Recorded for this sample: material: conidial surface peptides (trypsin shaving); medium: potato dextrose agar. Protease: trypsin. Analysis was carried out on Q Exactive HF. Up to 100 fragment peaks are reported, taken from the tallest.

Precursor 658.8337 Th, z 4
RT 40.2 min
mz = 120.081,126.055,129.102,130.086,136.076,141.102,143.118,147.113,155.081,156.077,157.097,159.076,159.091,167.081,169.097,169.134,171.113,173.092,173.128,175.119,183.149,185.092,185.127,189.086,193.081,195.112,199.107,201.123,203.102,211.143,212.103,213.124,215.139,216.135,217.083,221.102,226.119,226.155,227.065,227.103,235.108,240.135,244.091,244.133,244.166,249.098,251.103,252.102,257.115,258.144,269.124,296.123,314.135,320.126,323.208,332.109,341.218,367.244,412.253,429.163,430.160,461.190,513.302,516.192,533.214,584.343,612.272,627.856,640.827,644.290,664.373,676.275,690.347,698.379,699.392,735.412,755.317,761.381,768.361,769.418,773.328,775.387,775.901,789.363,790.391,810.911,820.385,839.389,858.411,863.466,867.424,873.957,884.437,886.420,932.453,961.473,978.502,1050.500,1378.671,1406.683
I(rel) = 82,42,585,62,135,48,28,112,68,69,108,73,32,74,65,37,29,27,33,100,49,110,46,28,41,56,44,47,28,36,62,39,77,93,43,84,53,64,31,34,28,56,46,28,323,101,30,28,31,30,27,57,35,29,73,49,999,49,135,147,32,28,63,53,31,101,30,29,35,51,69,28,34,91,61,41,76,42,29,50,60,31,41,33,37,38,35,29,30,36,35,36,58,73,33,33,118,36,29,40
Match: PSEDSKELPLRPAEAQDANATAPPK
Confidence in the match: almost certain
Other contenders: none
Mods: none | Chemical formula: C112H182N32O41 | Calculated monoisotopic mass: 2631.3140 Da | Error: -3.2 ppm | Share of listed intensity explained: 65% | Bonds covered: 18 of 24 | Source protein: Probable threonine--tRNA ligase, cytoplasmic (CNMCM8927_007057, A0AAN5YPE6) | Location: 2-26 | Neutral mass: 2631.306 Da
Annotation: y1-H2O at 129.102; y1-NH3 at 130.086; PA-CO internal at 141.102; y1 at 147.113; AT-H2O internal at 155.081; a2 at 157.097; b2-H2O at 167.081; PA internal at 169.097; y3 2+ at 171.113; AT internal at 173.092; LP-CO internal at 183.149; b2 at 185.092; SE-CO internal at 189.086; PP internal at 195.112; LP internal at 211.143; SK internal at 216.135; SE internal at 217.083; y2-H2O at 226.155; KE-H2O internal at 240.135; QD internal at 244.091; y2 at 244.166; KE internal at 258.144; b3-H2O at 296.123; b3 at 314.135; y3-H2O at 323.208; SED internal at 332.109; y3 at 341.218; PLR internal at 367.244; y4 at 412.253; b4 at 429.163; y5 at 513.302; b5 at 516.192; y6 at 584.343; b6 at 644.290; PLRPAE internal at 664.373; y7 at 698.379; b7-H2O at 755.317; y8 at 769.418; b7 at 773.328; b14 2+ at 775.387; b15 2+ at 810.911; y9-NH3 at 867.424; y17 2+ at 873.957; y9 at 884.437; b8 at 886.420; b17 2+ at 932.453